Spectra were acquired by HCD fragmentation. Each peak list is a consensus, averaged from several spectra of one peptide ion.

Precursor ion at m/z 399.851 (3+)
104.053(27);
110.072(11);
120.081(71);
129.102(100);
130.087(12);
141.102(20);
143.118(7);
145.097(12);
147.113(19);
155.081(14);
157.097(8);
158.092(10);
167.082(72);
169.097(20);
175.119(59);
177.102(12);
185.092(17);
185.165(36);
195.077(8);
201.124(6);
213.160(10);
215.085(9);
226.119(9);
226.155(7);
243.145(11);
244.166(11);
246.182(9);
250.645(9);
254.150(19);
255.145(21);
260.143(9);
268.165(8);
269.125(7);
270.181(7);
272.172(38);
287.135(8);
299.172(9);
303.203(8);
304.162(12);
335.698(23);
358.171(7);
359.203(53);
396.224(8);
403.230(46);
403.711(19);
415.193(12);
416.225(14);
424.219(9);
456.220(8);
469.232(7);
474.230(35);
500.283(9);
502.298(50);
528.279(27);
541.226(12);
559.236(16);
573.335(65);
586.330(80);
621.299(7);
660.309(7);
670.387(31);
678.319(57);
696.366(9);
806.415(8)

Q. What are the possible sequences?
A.
#1 EMMKGFDSPR 0.99

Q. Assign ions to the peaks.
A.
175.119,y1
272.172,y2
359.203,y3
474.230,y4
621.299,y5
678.319,y6
806.415,y7
403.711,y7²⁺
469.232,y8²⁺
158.092,y1-NH3
255.145,y2-NH3
456.220,y4-H2O
660.309,y6-H2O
559.236,b5-H2O
104.053,imm(M)
120.081,imm(F)

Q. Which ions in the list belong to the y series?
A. y1, y2, y3, y4, y5, y6, y7 and y8.

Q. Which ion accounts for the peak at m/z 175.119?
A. The peak at m/z 175.119 is assigned to y1, which represents the last residue (R), charge 1+.

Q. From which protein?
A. Phosphoenolpyruvate synthase (ppsA, P23538), residues 543 to 552.